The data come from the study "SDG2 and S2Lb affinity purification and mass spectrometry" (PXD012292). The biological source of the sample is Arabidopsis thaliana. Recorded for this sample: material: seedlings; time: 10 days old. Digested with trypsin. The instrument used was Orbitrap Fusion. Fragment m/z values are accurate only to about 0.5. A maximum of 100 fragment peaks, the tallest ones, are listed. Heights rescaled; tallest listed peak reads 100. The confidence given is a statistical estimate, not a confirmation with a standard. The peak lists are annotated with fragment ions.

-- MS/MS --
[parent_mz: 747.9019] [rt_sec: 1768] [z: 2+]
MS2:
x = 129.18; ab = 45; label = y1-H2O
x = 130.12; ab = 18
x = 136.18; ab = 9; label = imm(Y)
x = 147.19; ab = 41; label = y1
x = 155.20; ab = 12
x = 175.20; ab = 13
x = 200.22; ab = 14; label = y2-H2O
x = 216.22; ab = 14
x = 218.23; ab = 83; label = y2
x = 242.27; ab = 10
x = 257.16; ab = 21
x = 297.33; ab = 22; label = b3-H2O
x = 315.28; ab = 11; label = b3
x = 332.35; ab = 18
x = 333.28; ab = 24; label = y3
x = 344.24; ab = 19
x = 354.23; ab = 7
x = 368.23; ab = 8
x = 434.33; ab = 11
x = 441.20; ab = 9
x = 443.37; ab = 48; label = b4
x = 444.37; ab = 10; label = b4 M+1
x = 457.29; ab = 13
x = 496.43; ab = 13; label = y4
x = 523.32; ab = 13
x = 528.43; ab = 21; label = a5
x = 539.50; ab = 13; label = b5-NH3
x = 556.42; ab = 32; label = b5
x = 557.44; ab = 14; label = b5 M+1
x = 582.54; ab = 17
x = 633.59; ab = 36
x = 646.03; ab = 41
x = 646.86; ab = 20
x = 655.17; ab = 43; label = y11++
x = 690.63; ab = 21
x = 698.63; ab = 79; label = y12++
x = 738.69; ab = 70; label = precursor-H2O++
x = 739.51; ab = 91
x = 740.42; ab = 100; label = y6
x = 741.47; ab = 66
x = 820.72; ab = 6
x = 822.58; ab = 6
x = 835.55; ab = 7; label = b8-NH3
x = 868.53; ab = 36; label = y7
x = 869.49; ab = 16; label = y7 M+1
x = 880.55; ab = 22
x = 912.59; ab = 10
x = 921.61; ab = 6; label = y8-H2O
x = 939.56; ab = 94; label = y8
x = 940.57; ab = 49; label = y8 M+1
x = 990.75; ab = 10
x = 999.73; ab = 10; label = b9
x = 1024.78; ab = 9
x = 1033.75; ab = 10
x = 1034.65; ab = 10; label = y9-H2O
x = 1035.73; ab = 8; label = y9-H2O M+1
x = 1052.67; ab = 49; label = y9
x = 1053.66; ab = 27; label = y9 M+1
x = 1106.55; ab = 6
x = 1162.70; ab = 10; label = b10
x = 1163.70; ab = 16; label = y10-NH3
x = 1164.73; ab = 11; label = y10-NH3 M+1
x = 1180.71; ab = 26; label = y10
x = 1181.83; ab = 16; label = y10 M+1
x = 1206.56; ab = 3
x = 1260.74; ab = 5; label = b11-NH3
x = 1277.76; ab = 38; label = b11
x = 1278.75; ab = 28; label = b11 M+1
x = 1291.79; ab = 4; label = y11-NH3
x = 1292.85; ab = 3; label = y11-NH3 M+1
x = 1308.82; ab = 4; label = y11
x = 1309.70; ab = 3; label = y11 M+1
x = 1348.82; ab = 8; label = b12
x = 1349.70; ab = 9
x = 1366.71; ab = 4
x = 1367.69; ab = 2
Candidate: VSQQIAKPFYDAK
Match confidence: high
Mods: none | Molecular formula: C69H107N17O20 | Precursor error: +0.9 ppm | Cleavages seen: 11 of 12 | Taxon: Arabidopsis thaliana